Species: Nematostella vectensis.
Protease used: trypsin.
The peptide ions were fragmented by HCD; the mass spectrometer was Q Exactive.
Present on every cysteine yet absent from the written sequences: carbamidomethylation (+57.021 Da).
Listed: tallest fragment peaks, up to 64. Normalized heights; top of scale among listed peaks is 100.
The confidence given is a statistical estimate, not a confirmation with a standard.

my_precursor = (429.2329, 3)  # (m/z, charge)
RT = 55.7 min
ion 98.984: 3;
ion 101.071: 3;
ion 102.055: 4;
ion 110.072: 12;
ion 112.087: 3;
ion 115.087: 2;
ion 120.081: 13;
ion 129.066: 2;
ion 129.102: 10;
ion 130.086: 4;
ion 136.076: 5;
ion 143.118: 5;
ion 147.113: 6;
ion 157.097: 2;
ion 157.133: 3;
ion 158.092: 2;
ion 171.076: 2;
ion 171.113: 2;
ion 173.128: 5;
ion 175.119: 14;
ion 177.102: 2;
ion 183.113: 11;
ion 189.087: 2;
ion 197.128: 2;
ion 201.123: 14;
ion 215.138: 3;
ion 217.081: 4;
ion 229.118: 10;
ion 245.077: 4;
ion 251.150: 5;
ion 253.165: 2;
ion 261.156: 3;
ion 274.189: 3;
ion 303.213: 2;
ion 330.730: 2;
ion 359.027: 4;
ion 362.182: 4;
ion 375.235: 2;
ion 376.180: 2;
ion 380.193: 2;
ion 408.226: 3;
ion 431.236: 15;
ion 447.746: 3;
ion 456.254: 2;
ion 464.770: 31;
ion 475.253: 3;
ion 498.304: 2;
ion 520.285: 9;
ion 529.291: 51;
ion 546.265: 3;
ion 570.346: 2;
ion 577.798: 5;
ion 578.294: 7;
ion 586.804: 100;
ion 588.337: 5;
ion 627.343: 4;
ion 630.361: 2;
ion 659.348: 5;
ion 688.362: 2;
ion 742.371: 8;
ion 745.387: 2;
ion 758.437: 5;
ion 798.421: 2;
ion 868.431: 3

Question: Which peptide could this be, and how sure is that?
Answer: LDELRLDQQR
Estimated confidence: very strong

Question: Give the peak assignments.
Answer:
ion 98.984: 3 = n/a;
ion 101.071: 3 = immonium Q;
ion 102.055: 4 = immonium E;
ion 110.072: 12 = n/a;
ion 112.087: 3 = immonium R-NH3;
ion 115.087: 2 = n/a;
ion 120.081: 13 = n/a;
ion 129.066: 2 = n/a;
ion 129.102: 10 = n/a;
ion 130.086: 4 = n/a;
ion 136.076: 5 = n/a;
ion 143.118: 5 = n/a;
ion 147.113: 6 = n/a;
ion 157.097: 2 = n/a;
ion 157.133: 3 = n/a;
ion 158.092: 2 = y1-NH3;
ion 171.076: 2 = n/a;
ion 171.113: 2 = n/a;
ion 173.128: 5 = n/a;
ion 175.119: 14 = y1;
ion 177.102: 2 = n/a;
ion 183.113: 11 = n/a;
ion 189.087: 2 = n/a;
ion 197.128: 2 = n/a;
ion 201.123: 14 = a2;
ion 215.138: 3 = n/a;
ion 217.081: 4 = internal-DE-CO;
ion 229.118: 10 = b2;
ion 245.077: 4 = internal-DE;
ion 251.150: 5 = n/a;
ion 253.165: 2 = n/a;
ion 261.156: 3 = n/a;
ion 274.189: 3 = n/a;
ion 303.213: 2 = n/a;
ion 330.730: 2 = n/a;
ion 359.027: 4 = n/a;
ion 362.182: 4 = n/a;
ion 375.235: 2 = n/a;
ion 376.180: 2 = n/a;
ion 380.193: 2 = n/a;
ion 408.226: 3 = y6^2+;
ion 431.236: 15 = y3;
ion 447.746: 3 = n/a;
ion 456.254: 2 = y7-NH3^2+;
ion 464.770: 31 = y7^2+;
ion 475.253: 3 = n/a;
ion 498.304: 2 = internal-LRLD;
ion 520.285: 9 = y8-H2O^2+;
ion 529.291: 51 = y8^2+;
ion 546.265: 3 = y4;
ion 570.346: 2 = n/a;
ion 577.798: 5 = y9-H2O^2+;
ion 578.294: 7 = y9-NH3^2+;
ion 586.804: 100 = y9^2+;
ion 588.337: 5 = n/a;
ion 627.343: 4 = b5;
ion 630.361: 2 = n/a;
ion 659.348: 5 = y5;
ion 688.362: 2 = n/a;
ion 742.371: 8 = n/a;
ion 745.387: 2 = n/a;
ion 758.437: 5 = n/a;
ion 798.421: 2 = y6-NH3;
ion 868.431: 3 = n/a

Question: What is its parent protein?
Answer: FERM domain-containing protein (NEMVEDRAFT_v1g247943, A7SXF9), residues 458 to 467.